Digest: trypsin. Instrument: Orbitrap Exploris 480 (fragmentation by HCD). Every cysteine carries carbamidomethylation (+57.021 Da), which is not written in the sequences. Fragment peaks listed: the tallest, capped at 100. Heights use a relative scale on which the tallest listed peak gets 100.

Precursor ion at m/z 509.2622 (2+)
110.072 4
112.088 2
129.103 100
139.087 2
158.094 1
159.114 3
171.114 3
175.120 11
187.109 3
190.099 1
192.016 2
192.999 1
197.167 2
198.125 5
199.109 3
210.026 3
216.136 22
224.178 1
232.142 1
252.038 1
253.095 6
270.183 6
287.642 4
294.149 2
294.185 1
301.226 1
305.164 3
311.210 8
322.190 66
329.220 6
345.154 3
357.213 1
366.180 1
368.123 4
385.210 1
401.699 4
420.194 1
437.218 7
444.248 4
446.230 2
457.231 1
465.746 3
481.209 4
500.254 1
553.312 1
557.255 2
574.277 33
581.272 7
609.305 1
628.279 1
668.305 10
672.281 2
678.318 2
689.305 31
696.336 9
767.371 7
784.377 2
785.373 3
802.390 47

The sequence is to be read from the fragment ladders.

The precursor at m/z 509.2622, charge 2+, has a neutral mass of 1016.510 Da.

y ions read from the C-terminal end; the starting point is water plus a proton (19.018):
y1 175.120: +156.102 = R
y2 322.190: +147.070 = F
y3 437.218: +115.028 = D
y4 574.277: +137.059 = H
y5 689.305: +115.028 = D
y6 802.390: +113.085 = L/I
Final y -> MH+: 215.13 = a gap that fits K + S (order open)

b series | from N-terminus | start H+ (1.007):
b2 216.136: +215.129 = a gap that fits K + S (order open)
b3 329.220: +113.084 = L/I
b4 444.248: +115.028 = D
b6 696.336: +252.088 = a gap that fits D + H (order open)
Last b ion to MH+ minus water: 303.17 = a gap that fits F + R (order open)

Partial sequence: <gap 215.129>LDHDFR. Any L could be I.

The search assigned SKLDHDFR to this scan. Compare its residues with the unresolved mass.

215.129 = SK (calculated 215.127)
The whole peptide comes to 1016.504 Da, against 1016.510 measured.

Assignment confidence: 0.99
Annotated peaks: 110.072 -> imm. H, 112.088 -> imm. R-NH3, 158.094 -> y1-NH3+, 175.120 -> y1+, 198.125 -> b2-H2O+, 199.109 -> b2-NH3+, 216.136 -> b2+, 253.095 -> internal DH, 287.642 -> y4++, 301.226 -> a3+, 305.164 -> y2-NH3+, 311.210 -> b3-H2O+, 322.190 -> y2+, 329.220 -> b3+, 345.154 -> y5++, 357.213 -> internal KLD, 366.180 -> internal LDH, 368.123 -> internal DHD, 401.699 -> y6++, 420.194 -> y3-NH3+, 437.218 -> y3+, 444.248 -> b4+, 457.231 -> y7-NH3++, 465.746 -> y7++, 481.209 -> internal LDHD, 500.254 -> p-H2O++, 557.255 -> y4-NH3+, 574.277 -> y4+, 672.281 -> y5-NH3+, 678.318 -> b6-H2O+, 689.305 -> y5+, 696.336 -> b6+, 784.377 -> y6-H2O+, 802.390 -> y6+